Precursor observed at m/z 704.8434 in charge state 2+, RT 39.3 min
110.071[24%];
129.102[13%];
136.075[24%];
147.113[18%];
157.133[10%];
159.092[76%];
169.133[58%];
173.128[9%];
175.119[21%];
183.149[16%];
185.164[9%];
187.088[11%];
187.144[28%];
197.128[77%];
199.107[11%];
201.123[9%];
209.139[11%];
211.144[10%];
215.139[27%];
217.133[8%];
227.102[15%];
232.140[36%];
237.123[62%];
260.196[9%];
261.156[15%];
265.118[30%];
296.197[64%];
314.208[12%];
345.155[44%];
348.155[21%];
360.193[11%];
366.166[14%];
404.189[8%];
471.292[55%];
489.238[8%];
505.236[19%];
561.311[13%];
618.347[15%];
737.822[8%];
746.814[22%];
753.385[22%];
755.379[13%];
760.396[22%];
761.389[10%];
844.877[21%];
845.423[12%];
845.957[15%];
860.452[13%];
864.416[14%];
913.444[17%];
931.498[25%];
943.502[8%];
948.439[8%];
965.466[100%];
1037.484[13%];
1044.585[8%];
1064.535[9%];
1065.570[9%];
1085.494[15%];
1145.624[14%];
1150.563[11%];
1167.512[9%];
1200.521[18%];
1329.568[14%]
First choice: SAWVPDYSGGLTR 0.90
Mods: none | Chemical formula: C63H93N17O20 | Precursor error: -4.3 ppm | Bonds covered: 4 of 12 | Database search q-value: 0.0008 | Source protein: Tankyrase 1 binding protein 1 (TNKS1BP1, A0A3Q1N4H7) | Observed mass: 1407.672 Da | Order not shown by the fragments: S1-W3, P5-D6, Y7-T12
Annotated peaks:
m/z 136.08: imm(Y)
m/z 159.09: imm(W)
m/z 175.12: y1
m/z 345.16: b3
m/z 753.39: y7
m/z 948.44: y9-NH3
m/z 965.47: y9
m/z 1064.54: y10
Likely interfering peptide: TYTIANQFPLNK [z=2] - y1 147.11, y2 261.16, b2 265.12, b3 366.17, y4 471.29, y8 931.50, y9 1044.59, y10 1145.62

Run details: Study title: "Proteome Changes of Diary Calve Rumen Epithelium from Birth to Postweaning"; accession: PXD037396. Derived from Bos taurus. Sample details: strain: Holstein; material: rumen epithelium. Digestion protease: trypsin. Acquisition details: instrument Q Exactive HF, fragmentation HCD.